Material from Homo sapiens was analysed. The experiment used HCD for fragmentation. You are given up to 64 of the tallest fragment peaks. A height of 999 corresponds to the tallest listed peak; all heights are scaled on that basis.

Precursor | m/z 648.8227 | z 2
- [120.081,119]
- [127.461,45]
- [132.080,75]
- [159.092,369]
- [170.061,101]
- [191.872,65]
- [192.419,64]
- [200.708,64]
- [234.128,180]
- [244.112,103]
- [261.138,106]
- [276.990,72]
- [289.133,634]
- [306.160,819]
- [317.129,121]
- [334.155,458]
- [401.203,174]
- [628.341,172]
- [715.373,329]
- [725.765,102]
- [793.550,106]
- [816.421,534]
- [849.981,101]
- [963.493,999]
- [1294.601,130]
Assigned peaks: 401.20 y4, 628.34 y6 +AR, 715.37 y7 +S, 816.42 y8 +T, 963.49 y9 +F, 334.16 b2 +WF, 306.16 a2, 120.08 imm(F), 159.09 imm(W)
Call: WFFTSARPGDL (confident)
Modifications: none
Elemental formula: C62H85N15O16
Theoretical neutral mass: 1295.6299 Da
Bond coverage: 5 of 10
Taxon: Homo sapiens
Measured neutral mass: 1295.631 Da
Stretches of unproven order: W1-F2, A6-R7, P8-L11